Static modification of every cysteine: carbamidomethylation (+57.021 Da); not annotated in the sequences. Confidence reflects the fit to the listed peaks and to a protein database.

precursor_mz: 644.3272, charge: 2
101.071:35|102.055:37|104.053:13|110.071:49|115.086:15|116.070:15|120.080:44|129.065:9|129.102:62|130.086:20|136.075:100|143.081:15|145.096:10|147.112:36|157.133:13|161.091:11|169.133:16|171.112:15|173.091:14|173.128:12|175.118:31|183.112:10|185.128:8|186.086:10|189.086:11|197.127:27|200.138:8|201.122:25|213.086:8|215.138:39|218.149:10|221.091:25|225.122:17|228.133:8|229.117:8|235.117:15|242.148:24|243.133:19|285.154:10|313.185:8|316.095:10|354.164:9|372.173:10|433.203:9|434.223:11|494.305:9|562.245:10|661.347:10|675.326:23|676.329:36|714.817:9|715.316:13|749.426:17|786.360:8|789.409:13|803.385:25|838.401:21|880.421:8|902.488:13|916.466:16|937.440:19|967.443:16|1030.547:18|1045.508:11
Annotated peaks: y_1 +R 175.118; y_3 +EE 433.203; y_4 +E 562.245; y_5 +L 675.326; y_6 +Q 803.385; y_7 +I 916.466; y_8 +E 1045.508; b_2 +EL 243.133; b_3 +E 372.173; y_6-NH3 786.360; b_2-H2O 225.122; b_3-H2O 354.164; a_1 102.055; a_2 215.138; immonium Q 101.071
Top hit: ELEIQLEEER
How sure: very strong
Other candidates: -
Formula: C54H90N14O22
Monoisotopic mass: 1286.6354 Da
Matched intensity: 25%
Bonds covered: 7 of 9
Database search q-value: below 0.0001
Measured neutral mass: 1286.640 Da

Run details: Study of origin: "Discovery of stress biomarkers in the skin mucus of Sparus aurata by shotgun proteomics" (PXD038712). Source organism: Sparus aurata. Sample details: material: skin mucus; treatment: hypoxia. Digestion of the proteins employed trypsin. Acquisition was done on Q Exactive.